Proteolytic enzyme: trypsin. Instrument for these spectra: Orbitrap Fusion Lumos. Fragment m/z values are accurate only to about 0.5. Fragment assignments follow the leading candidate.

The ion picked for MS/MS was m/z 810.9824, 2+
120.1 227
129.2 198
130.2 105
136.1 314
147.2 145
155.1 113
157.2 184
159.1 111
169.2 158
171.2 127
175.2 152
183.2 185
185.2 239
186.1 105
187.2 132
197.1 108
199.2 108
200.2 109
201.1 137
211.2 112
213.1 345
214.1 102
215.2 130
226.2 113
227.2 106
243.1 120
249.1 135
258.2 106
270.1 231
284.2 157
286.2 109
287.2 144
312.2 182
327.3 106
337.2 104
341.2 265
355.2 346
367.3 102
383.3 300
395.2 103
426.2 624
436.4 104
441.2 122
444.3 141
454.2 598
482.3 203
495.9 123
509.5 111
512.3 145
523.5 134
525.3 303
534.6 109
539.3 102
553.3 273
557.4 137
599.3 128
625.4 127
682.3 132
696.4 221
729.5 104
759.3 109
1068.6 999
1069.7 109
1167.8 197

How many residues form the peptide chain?
The peptide is 16 residues long.

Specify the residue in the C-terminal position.
Lysine [K].

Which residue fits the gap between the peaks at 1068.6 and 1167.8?
With a residue mass of 99.1, valine (V) matches the gap of 99.2.

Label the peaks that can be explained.
y1 = 147.2, y4 = 444.3, y5 = 557.4, y7 = 729.5, y10 = 1068.6, y11 = 1167.8, b2 = 169.2, b3 = 284.2, b4 = 341.2, b5 = 454.2, b6 = 553.3, y1-H2O = 129.2, y3-H2O = 355.2, a6 = 525.3, a5 or y4-H2O = 426.2, y10 isotope = 1069.7

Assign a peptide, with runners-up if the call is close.
1) APDGIVPIETAIALLK, 99%

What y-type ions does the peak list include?
y1, y4, y5, y7, y10 and y11.

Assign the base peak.
It is y10 at m/z 1068.6: the last 10 residues (PIETAIALLK), charge 1+.

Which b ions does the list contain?
b2, b3, b4, b5 and b6.

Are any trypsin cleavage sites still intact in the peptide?
Zero.